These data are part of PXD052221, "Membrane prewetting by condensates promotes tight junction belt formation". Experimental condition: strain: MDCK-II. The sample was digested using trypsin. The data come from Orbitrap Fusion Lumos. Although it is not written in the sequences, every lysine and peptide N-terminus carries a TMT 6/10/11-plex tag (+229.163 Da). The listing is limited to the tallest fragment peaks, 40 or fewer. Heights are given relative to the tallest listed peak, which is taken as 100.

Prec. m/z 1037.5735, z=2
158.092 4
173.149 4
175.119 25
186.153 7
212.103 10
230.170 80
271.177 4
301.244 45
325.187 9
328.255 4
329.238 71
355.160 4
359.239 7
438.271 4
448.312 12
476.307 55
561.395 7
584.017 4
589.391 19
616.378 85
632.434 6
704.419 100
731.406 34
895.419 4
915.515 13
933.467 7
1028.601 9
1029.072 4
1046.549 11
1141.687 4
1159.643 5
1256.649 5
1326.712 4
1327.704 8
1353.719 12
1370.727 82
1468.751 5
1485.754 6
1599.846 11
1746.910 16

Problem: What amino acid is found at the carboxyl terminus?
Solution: Arginine (R)

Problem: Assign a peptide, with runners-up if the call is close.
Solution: VFLDPNLLSDDGTVALR - almost certain

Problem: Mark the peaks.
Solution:
- 158.092: y1-NH3+
- 175.119: y1+
- 212.103: internal PN
- 230.170: cleaved tag
- 271.177: y2-NH3+
- 301.244: a1+
- 325.187: internal PNL
- 329.238: b1+
- 359.239: y3+
- 438.271: internal PNLL
- 448.312: a2+
- 476.307: b2+
- 561.395: a3+
- 589.391: b3+
- 616.378: y6+
- 704.419: b4+
- 731.406: y7+
- 915.515: b6+
- 933.467: y9+
- 1028.601: b7+
- 1046.549: y10+
- 1141.687: b8+
- 1159.643: y11+
- 1256.649: y12-NH3+
- 1326.712: b10-NH3+
- 1370.727: y13+
- 1485.754: y14+

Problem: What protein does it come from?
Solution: Prolyl endopeptidase (A0A8C0NDS5), residues 318 to 334 (shared; other genes: 3).